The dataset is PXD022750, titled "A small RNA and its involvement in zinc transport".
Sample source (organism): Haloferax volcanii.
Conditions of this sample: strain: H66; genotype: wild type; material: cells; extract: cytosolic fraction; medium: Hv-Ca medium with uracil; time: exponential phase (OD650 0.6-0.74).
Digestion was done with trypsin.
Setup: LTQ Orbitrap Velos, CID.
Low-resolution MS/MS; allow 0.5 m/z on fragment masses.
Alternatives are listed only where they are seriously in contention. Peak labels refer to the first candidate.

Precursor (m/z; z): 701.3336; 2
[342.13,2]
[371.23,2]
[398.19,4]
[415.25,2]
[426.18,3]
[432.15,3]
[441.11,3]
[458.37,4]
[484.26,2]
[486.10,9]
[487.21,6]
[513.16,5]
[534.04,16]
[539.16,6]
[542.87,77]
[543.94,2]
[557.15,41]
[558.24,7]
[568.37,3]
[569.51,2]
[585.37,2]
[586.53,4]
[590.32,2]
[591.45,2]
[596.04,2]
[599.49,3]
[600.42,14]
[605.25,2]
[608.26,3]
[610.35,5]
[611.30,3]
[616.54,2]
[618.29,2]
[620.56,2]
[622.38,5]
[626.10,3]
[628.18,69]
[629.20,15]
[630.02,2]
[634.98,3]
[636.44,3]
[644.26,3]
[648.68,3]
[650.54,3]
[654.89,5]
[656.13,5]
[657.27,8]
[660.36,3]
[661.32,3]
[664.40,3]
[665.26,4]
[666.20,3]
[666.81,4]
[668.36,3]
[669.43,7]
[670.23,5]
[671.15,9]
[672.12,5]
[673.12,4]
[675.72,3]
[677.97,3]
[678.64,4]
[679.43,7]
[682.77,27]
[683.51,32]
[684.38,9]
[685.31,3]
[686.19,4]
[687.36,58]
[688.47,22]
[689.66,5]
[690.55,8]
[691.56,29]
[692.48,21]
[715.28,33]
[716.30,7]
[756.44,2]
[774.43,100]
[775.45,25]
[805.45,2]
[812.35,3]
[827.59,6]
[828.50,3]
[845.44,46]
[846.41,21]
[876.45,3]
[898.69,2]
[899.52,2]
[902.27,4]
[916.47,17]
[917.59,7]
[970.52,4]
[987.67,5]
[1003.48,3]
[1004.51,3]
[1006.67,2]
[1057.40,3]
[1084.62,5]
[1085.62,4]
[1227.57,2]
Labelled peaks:
432.15: y4
590.32: y6
687.36: y7
774.43: y8
845.44: y9
916.47: y10
1084.62: y12
542.87: y12++
600.42: y13++
486.10: b5
557.15: b6
628.18: b7
715.28: b8
812.35: b9
1057.40: b12
1227.57: b14
669.43: y7-H2O
756.44: y8-H2O
534.04: y12-H2O++
539.16: b6-H2O
558.24: b6 13C
629.20: b7 13C
688.47: y7 13C
716.30: b8 13C
775.45: y8 13C
846.41: y9 13C
917.59: y10 13C
1085.62: y12 13C
Hits: {"DSDPAAASPSASGLR": "99%"}
Elemental formula: C56H92N18O24; Theoretical neutral mass: 1400.6532 Da; Measured neutral mass: 1400.653 Da; Peptide ends: one end was not made by the enzyme